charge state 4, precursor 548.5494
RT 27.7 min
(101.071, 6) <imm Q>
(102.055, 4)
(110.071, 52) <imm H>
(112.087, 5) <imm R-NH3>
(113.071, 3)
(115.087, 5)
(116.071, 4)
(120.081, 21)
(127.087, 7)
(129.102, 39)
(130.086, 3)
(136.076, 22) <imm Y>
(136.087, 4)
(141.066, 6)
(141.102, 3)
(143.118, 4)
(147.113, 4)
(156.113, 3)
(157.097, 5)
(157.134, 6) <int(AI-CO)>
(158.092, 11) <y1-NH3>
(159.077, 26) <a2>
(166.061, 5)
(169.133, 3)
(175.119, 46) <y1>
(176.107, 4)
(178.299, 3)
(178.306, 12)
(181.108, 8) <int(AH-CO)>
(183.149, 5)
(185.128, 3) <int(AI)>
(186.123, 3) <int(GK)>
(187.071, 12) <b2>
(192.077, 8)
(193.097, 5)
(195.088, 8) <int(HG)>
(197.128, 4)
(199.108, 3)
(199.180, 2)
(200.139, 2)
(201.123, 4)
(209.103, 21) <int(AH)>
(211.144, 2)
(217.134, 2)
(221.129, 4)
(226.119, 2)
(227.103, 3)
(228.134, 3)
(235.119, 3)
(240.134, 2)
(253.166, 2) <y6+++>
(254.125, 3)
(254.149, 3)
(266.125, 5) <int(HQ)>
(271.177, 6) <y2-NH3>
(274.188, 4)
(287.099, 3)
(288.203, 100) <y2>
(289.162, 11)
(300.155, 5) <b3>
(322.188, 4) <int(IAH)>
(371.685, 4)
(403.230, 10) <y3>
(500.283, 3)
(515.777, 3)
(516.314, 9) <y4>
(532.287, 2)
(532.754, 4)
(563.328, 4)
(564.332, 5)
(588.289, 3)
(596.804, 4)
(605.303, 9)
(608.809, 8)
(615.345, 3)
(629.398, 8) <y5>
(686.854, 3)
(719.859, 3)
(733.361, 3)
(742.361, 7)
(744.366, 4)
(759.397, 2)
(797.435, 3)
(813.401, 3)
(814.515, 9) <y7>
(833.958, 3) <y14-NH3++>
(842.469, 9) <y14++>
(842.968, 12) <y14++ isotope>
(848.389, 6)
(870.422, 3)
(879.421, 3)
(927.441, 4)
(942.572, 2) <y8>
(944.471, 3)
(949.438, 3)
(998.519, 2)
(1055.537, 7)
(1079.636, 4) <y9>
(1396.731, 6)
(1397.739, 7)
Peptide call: DAIAHGYIRDHQGKIIDLR, 99%
Modifications: none; Calculated monoisotopic mass: 2190.1658 Da; Error: +1.2 ppm; Matched intensity: 55%; Cleavages seen: 12 of 18; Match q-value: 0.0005; Taxon: Scylla paramamosain; Neutral mass: 2190.168 Da; Residues the ladder does not order: D1-A2, A4-H5, G6-D10

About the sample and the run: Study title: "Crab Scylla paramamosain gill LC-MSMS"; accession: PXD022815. Sample origin: Scylla paramamosain. Proteins were proteolysed with trypsin. Acquisition: HCD on Orbitrap Fusion Lumos.